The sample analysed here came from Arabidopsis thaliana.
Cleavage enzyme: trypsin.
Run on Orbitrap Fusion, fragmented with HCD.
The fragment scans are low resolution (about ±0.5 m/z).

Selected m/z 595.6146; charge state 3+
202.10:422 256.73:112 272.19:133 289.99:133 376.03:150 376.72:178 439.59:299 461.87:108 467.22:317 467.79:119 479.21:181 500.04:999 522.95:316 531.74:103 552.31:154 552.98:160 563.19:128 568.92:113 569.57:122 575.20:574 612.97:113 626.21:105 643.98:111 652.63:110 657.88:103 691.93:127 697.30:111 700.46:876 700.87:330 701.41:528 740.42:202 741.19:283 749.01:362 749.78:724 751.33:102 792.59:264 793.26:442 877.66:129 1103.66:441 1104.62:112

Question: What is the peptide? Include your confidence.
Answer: SNSPPAKPEHNGSYGSR (very high, 99%)

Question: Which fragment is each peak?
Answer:
- b2, 202.10
- b3-NH3, 272.19
- y8^2, 439.59
- y14^3, 500.04
- y10^2 or y5-NH3, 552.31
- y5, 569.57
- y6, 626.21
- b13^2, 652.63
- y13^2, 700.46
- y7, 740.42
- y14^2, 749.01
- y15^2, 792.59
- y8, 877.66
- y10, 1103.66
- y10+i, 1104.62

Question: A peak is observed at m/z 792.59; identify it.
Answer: You are looking at y15^2 at m/z 792.59, which corresponds to the last 15 residues (SPPAKPEHNGSYGSR), charge 2+.

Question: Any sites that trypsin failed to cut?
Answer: There are none.

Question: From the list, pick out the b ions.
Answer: b2 and b13.